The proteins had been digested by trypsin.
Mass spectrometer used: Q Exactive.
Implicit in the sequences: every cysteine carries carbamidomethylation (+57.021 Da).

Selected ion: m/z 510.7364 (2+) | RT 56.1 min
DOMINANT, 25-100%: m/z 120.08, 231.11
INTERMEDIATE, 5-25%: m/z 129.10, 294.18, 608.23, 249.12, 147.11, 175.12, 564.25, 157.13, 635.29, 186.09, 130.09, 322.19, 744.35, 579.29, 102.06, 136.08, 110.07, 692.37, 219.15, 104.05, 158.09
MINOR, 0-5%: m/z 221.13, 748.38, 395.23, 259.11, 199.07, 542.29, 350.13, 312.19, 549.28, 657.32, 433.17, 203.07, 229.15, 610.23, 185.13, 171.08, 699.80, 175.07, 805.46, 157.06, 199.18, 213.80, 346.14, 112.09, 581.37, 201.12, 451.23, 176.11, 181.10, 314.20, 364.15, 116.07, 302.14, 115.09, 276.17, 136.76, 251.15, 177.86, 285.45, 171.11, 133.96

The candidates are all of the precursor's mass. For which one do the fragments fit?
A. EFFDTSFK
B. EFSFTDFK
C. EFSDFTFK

Answer: C
Tally of matched b and y ions: 3 for A, 5 for B and 7 for C.

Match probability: 0.99
Marked peaks:
102.06,a1
120.08,imm. F
129.10,y1-H2O
130.09,y1-NH3
147.11,y1
175.07,internal-SD-CO
203.07,internal-SD
249.12,a2
259.11,b2-H2O
276.17,y2-H2O
294.18,y2
346.14,b3-H2O
350.13,internal-FSD
364.15,b3
395.23,y3
542.29,y4
608.23,b5-H2O
657.32,y5
744.35,y6